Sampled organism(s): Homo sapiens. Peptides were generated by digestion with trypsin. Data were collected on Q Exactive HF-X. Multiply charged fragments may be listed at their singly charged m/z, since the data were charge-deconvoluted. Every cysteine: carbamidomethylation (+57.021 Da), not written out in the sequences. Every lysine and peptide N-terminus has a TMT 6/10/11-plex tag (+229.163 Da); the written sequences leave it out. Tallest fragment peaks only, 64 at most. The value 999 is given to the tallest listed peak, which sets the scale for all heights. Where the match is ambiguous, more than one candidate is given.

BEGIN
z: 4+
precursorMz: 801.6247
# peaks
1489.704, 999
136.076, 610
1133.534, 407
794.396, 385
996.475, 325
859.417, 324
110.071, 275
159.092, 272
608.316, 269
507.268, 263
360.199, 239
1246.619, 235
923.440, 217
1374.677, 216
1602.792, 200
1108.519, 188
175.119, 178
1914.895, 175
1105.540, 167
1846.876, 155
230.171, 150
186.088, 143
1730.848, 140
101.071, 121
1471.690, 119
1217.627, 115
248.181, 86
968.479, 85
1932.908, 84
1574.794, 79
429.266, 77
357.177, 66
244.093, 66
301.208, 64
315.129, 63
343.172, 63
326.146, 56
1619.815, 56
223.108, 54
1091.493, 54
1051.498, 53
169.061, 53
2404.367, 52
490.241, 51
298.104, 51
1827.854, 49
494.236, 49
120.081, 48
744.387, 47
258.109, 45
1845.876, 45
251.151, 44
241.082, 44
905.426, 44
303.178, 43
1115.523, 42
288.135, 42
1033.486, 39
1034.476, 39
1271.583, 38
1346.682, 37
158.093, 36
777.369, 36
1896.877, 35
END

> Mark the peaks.
175.119: y1+, 303.178: y2+, 360.199: y3+, 507.268: y4+, 608.316: y5+, 794.396: y6+, 923.440: y7+, 1051.498: y8+, 1108.519: y9+, 1271.583: y10+, 301.208: b1+, 429.266: b2+, 744.387: b4+, 859.417: b5+, 996.475: b6+, 1133.534: b7+, 1246.619: b8+, 1374.677: b9+, 1489.704: b10+, 1602.792: b11+, 1730.848: b12+, 1845.876: b13+, 1932.908: b14+, 158.093: y1-NH3+, 343.172: y3-NH3+, 490.241: y4-NH3+, 777.369: y6-NH3+, 905.426: y7-H2O+, 1033.486: y8-H2O+, 1034.476: y8-NH3+, 1091.493: y9-NH3+, 1115.523: b7-H2O+, 1471.690: b10-H2O+, 1827.854: b13-H2O+, 1914.895: b14-H2O+, 968.479: a6+, 1105.540: a7+, 1346.682: a9+, 1574.794: a11+, 186.088: GQ internal, 244.093: QD internal, 251.151: HL internal, 258.109: QE internal, 288.135: WT internal, 315.129: GQE internal, 357.177: LQD internal, 494.236: HLQD internal, 101.071: imm(Q), 110.071: imm(H), 120.081: imm(F), 136.076: imm(Y), 159.092: imm(W), 230.171: intact tag

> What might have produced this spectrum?
  AQWEDHHLQDLQDSYGQEWTFGQR, probability 0.99

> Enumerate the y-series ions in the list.
y1, y2, y3, y4, y5, y6, y7, y8, y9 and y10.

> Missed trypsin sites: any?
No.

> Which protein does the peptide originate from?
Potassium-transporting ATPase alpha chain 1 (ATP4A, P20648), residues 899 to 922.

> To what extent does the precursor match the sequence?
The m/z calculates to 801.6247, so the error is 0.0 ppm.